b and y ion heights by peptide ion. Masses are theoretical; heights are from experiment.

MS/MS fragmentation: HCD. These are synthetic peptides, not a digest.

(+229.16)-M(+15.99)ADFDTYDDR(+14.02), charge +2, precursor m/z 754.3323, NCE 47
Masse 189.135, Int. 1.00 <y1> | Masse 304.162, Int. 0.93 <y2> | Masse 377.206, Int. 0.02 <b1> | Masse 419.188, Int. 0.04 <y3> | Masse 563.270, Int. 0.02 <b3> | Masse 582.252, Int. 0.08 <y4> | Masse 683.299, Int. 0.15 <y5> | Masse 945.395, Int. 0.04 <y7>
Masse 1060.422, Int. 0.01 <y8> | Masse 1131.459, Int. 0.02 <y9>

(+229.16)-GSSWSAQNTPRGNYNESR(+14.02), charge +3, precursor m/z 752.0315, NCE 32
Masse 189.135, Int. 0.26 <y1> | Masse 276.167, Int. 0.78 <y2> | Masse 374.224, Int. 0.07 <b2> | Masse 461.256, Int. 0.11 <b3> | Masse 553.771, Int. 0.49 <y9^2+> | Masse 604.294, Int. 0.17 <y10^2+> | Masse 647.335, Int. 0.16 <b4> | Masse 701.357, Int. 0.16 <b11^2+>
Masse 729.868, Int. 0.08 <b12^2+> | Masse 734.367, Int. 0.22 <b5> | Masse 804.380, Int. 0.21 <y14^2+> | Masse 805.404, Int. 0.28 <b6> | Masse 853.380, Int. 0.11 <y7> | Masse 868.421, Int. 0.12 <b14^2+> | Masse 897.419, Int. 0.20 <y15^2+> | Masse 925.443, Int. 0.20 <b15^2+>
Masse 933.463, Int. 0.15 <b7> | Masse 940.935, Int. 0.10 <y16^2+> | Masse 989.964, Int. 1.00 <b16^2+> | Masse 1033.480, Int. 0.39 <b17^2+> | Masse 1047.506, Int. 0.14 <b8> | Masse 1148.553, Int. 0.10 <b9>

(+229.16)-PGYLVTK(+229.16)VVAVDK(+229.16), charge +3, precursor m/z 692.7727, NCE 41
Masse 376.276, Int. 1.00 <y1> | Masse 384.244, Int. 0.11 <b2> | Masse 491.303, Int. 0.24 <y2> | Masse 547.308, Int. 0.21 <b3> | Masse 590.371, Int. 0.13 <y3> | Masse 608.905, Int. 0.09 <y7^2+> | Masse 609.387, Int. 0.31 <b7^2+> | Masse 658.921, Int. 0.26 <b8^2+>
Masse 659.429, Int. 0.29 <y8^2+> | Masse 660.392, Int. 0.28 <b4> | Masse 661.408, Int. 0.31 <y4> | Masse 708.455, Int. 0.15 <b9^2+> | Masse 708.963, Int. 0.21 <y9^2+> | Masse 743.974, Int. 0.14 <b10^2+> | Masse 759.460, Int. 0.14 <b5> | Masse 760.477, Int. 0.28 <y5>
Masse 765.505, Int. 0.05 <y10^2+> | Masse 793.508, Int. 0.05 <b11^2+> | Masse 851.021, Int. 0.10 <b12^2+> | Masse 859.545, Int. 0.12 <y6> | Masse 860.508, Int. 0.13 <b6>